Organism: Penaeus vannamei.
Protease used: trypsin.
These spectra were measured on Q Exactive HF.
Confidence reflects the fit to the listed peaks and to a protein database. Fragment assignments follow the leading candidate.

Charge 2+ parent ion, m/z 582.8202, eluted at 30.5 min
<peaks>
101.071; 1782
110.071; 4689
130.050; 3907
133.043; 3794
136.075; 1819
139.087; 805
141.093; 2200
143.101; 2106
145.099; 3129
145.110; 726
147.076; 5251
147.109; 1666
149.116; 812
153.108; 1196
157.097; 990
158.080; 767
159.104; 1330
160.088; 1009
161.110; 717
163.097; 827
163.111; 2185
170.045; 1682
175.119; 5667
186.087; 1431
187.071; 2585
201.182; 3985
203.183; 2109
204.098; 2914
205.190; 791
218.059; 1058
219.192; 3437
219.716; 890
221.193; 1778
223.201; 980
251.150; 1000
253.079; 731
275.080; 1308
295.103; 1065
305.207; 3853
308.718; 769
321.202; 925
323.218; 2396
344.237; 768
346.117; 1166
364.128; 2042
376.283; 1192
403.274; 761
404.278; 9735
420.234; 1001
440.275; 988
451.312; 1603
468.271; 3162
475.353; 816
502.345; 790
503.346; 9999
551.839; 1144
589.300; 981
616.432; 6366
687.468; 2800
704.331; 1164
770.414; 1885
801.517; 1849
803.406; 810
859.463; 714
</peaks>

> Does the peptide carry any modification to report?
Yes, the peptide is modified: an iTRAQ 8-plex tag on the N-terminus and carbamidomethylation on C6.

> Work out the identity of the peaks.
y1	147.08
y2	204.10
y3	364.13
b1	404.28
b2	503.35
b3	616.43
b4	687.47
b5	801.52
y1-NH3	130.05
y2-H2O	186.09
y2-NH3	187.07
y3-H2O	346.12
a1	376.28
a2	475.35
imm. Q	101.07
imm. C(cam)	133.04

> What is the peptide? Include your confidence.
{"[iTRAQ8plex]-VVIANC[Carbamidomethyl]GQ": "very high, 99%"}

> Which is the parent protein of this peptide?
Peptidyl-prolyl cis-trans isomerase (F1DS13), residues 156 to 163 (shared; other genes: 1).